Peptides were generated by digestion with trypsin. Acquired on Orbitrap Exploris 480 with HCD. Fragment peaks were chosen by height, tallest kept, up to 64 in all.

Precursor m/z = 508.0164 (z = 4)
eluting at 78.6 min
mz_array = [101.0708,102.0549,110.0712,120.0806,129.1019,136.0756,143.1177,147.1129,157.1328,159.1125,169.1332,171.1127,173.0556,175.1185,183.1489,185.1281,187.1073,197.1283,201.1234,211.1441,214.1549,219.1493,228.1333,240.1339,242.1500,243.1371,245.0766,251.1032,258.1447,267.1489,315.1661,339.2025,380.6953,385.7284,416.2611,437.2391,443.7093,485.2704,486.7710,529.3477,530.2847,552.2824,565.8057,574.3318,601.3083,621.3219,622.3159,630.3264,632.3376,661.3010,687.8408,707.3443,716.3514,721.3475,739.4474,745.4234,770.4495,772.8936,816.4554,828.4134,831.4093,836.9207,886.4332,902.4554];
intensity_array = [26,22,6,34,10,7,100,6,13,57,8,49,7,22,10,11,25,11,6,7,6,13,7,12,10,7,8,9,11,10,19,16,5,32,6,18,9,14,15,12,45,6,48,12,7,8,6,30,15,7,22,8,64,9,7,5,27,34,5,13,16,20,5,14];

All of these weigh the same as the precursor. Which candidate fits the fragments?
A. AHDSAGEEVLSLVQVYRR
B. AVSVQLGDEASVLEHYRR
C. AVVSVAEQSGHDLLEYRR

Result: B, AVSVQLGDEASVLEHYRR.

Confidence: almost certain, 99%
Assigned peaks: 101.0708 immonium Q, 102.0549 immonium E, 110.0712 immonium H, 136.0756 immonium Y, 143.1177 a2, 159.1125 internal-VS-CO, 171.1127 b2, 173.0556 internal-GD, 175.1185 y1, 187.1073 internal-VS, 214.1549 internal-QL-CO, 228.1333 internal-VQ, 240.1339 b3-H2O, 242.1500 internal-QL, 245.0766 internal-DE, 258.1447 b3, 315.1661 internal-SVQ, 339.2025 b4-H2O, 380.6953 y5²⁺, 437.2391 y6²⁺, 485.2704 b5, 486.7710 y7²⁺, 530.2847 y8²⁺, 565.8057 y9²⁺, 621.3219 y10-H2O²⁺, 630.3264 y10²⁺, 687.8408 y11²⁺, 707.3443 y12-H2O²⁺, 716.3514 y12²⁺, 772.8936 y13²⁺, 828.4134 y14-NH3²⁺, 836.9207 y14²⁺